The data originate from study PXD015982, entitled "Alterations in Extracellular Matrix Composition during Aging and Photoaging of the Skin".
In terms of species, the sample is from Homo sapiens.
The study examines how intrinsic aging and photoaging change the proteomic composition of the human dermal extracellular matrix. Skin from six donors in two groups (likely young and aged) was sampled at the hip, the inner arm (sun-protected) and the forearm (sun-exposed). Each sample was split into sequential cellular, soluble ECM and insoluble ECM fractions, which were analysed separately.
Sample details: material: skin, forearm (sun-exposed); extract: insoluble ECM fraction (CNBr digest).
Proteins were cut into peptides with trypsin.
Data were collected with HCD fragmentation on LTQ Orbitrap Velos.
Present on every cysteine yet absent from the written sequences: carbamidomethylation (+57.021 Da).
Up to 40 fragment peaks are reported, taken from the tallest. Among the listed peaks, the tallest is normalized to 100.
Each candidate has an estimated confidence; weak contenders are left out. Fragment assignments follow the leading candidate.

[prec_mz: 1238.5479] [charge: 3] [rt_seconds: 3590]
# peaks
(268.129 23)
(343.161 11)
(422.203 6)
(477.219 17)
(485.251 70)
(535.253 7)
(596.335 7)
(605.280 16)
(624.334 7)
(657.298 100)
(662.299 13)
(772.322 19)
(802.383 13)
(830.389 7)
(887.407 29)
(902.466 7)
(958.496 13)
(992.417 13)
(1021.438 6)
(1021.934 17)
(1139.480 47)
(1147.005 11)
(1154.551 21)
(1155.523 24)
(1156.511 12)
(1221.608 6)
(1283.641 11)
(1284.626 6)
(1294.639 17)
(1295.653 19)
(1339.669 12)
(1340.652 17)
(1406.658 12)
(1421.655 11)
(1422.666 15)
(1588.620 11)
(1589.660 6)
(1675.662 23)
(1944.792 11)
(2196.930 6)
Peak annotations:
268.129	internal-GP(ox)P
422.203	internal-PGPP(ox)G
477.219	b5
485.251	y3
535.253	internal-P(ox)PGPP(ox)G
605.280	b6
657.298	y5
662.299	b7
772.322	y6
830.389	b9
887.407	b10
992.417	y8
1021.438	y19++
1139.480	y9
1147.005	y22++
1154.551	b13
1421.655	b16
1422.666	b16 isotope
1588.620	y14
1675.662	y15
1944.792	y18
Hits:
1) GPQGHQGPAGP(ox)PGPP(ox)GPPGPP(ox)GVSGGGYDFGYDGDFYR (outside chance, 25%)
2) GPQGHQGPAGPP(ox)GPPGPP(ox)GPP(ox)GVSGGGYDFGYDGDFYR (outside chance, 5%)